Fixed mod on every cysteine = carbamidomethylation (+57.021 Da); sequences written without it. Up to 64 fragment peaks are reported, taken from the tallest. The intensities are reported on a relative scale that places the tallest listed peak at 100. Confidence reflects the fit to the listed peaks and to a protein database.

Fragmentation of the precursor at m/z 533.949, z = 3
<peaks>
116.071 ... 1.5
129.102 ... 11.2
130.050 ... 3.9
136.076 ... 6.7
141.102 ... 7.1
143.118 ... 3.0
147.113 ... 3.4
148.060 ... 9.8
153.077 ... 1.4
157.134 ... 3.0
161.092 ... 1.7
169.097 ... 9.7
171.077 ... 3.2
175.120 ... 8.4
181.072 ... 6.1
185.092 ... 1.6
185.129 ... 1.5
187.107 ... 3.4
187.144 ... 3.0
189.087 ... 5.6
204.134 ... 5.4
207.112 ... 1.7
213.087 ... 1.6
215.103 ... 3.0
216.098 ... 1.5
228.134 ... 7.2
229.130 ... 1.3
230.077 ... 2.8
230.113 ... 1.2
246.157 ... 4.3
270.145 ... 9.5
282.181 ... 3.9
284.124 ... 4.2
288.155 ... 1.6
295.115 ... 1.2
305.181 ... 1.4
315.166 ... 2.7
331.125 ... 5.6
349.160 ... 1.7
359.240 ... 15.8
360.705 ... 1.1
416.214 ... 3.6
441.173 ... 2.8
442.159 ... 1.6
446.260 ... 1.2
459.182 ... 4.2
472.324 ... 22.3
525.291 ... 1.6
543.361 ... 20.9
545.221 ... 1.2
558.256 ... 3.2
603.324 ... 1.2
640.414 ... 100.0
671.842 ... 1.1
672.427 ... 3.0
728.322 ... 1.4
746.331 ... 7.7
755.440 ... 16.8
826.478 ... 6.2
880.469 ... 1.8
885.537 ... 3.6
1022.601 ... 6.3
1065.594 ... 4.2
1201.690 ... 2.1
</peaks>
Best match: STVQTNDVDPAIIAR - confident, 99%
Modifications: none; Share of listed intensity explained: 73%; Cleavages seen: 11 of 14; Residues the ladder does not order: S1-T2, T5-D7
Interpreted peaks:
175.120 y1
246.157 y2
359.240 y3
472.324 y4
543.361 y5
640.414 y6
755.440 y7
189.087 b2
288.155 b3
416.214 b4
746.331 b7
229.130 y2-NH3
171.077 b2-H2O
270.145 b3-H2O
728.322 b7-H2O
161.092 a2
141.102 PA-CO internal
157.134 AI-CO internal
169.097 PA internal
185.092 DP-CO internal
185.129 AI internal
187.107 DV-CO internal
213.087 DP internal
215.103 DV internal
216.098 TN internal
228.134 VQ internal
230.077 ND internal
230.113 QT internal
282.181 PAI internal
284.124 DPA internal
331.125 TND internal
459.182 QTND internal

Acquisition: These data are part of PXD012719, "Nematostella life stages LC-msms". The sample was prepared from Nematostella vectensis. Peptides were generated by digestion with trypsin. The peptides were measured on Q Exactive. The software merged each recognised isotope cluster into one peak at charge 1.